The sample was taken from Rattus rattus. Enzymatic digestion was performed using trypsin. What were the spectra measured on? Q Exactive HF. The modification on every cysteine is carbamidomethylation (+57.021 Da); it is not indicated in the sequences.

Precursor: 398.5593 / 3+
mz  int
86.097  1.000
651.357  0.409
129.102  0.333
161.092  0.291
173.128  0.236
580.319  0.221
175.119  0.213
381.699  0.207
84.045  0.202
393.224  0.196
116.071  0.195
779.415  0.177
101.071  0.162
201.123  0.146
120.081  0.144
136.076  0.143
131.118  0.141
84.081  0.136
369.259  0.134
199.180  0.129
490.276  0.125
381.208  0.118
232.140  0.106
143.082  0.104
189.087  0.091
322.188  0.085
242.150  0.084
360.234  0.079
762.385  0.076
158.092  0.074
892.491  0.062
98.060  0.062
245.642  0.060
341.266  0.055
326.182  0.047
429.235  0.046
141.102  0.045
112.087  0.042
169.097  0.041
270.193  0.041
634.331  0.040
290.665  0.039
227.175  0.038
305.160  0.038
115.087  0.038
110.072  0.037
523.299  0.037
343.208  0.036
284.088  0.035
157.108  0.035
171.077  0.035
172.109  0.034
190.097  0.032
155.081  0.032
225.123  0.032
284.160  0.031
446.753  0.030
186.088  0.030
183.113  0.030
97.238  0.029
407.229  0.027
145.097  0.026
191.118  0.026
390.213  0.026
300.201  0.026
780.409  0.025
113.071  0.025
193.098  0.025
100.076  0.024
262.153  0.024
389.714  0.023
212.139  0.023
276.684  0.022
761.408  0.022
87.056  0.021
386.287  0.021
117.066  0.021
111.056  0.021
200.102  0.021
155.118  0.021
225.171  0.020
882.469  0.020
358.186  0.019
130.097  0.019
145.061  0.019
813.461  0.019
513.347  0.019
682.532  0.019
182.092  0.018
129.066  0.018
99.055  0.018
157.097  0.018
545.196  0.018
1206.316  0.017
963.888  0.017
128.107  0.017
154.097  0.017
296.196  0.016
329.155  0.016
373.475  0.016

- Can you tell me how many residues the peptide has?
  Residues: 11.

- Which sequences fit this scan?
  TSLLQAGYKGR - confident

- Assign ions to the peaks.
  {"175.119": "y1", "232.140": "y2", "360.234": "y3", "523.299": "y4", "262.153": "y4^2+", "580.319": "y5", "290.665": "y5^2+", "651.357": "y6", "326.182": "y6^2+", "779.415": "y7", "390.213": "y7^2+", "892.491": "y8", "446.753": "y8^2+", "189.087": "b2", "157.108": "y1-H2O", "158.092": "y1-NH3", "343.208": "y3-NH3", "172.109": "y3-NH3^2+", "634.331": "y6-NH3", "762.385": "y7-NH3", "381.699": "y7-NH3^2+", "171.077": "b2-H2O", "284.160": "b3-H2O", "161.092": "a2", "129.066": "AG internal", "173.128": "SL-CO internal", "183.113": "SL-H2O internal", "199.180": "LL-CO internal", "200.102": "QA internal", "201.123": "SL internal", "227.175": "LL internal", "242.150": "LQ internal", "84.045": "Imm-Q-NH3", "84.081": "Imm-K-NH3", "86.097": "Imm-L/I", "101.071": "Imm-Q", "112.087": "Imm-R-NH3", "136.076": "Imm-Y"}

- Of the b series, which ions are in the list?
  b2.